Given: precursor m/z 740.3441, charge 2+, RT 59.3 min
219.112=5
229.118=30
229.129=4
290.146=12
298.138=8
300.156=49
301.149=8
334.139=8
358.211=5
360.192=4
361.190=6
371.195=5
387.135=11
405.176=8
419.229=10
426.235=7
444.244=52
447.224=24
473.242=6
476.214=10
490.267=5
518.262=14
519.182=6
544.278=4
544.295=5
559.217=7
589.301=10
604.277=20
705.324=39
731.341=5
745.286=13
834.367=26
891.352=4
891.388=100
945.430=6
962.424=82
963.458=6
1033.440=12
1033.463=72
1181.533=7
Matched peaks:
| m/z | ion |
|---|---|
| 444.244 | y4+ |
| 604.277 | y5+ +C[Carbamidomethyl] |
| 705.324 | y6+ +T |
| 834.367 | y7+ +E |
| 891.388 | y8+ +G |
| 962.424 | y9+ +A |
| 1033.463 | y10+ +A |
| 229.118 | b2+ +DL |
| 300.156 | b3+ +A |
| 447.224 | b4+ +F |
| 518.262 | b5+ +A |
| 589.301 | b6+ +A |
| 426.235 | y4-H2O+ |
| 419.229 | a4+ |
| 490.267 | a5+ |
| 731.341 | parent-H2O++ |
| 219.112 | internal-AF |
| 298.138 | internal-PEA |
| 361.190 | internal-AFAA |
| 387.135 | internal-C[Carbamidomethyl]PE |
Proposed peptides:
#1 DLAFAAGETC[Carbamidomethyl]PEAK (prob. 0.99)
Elemental formula: C63H98N16O23S | Calculated monoisotopic mass: 1478.6711 Da | Share of listed intensity explained: 80% | Cleavages seen: 9 of 13 | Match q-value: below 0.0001 | From protein: Malate dehydrogenase, mitochondrial (MDH1, Q9Y7R8) | Neutral mass: 1478.674 Da | Order not fixed by the main ion series: D1-L2, P11-K14

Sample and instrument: The biological source of the sample is Schizosaccharomyces pombe 927. Sample details: material: mitochondria; extract: anti-cMyc immunoprecipitate. The enzyme used for digestion was trypsin. MS/MS acquired on timsTOF Pro.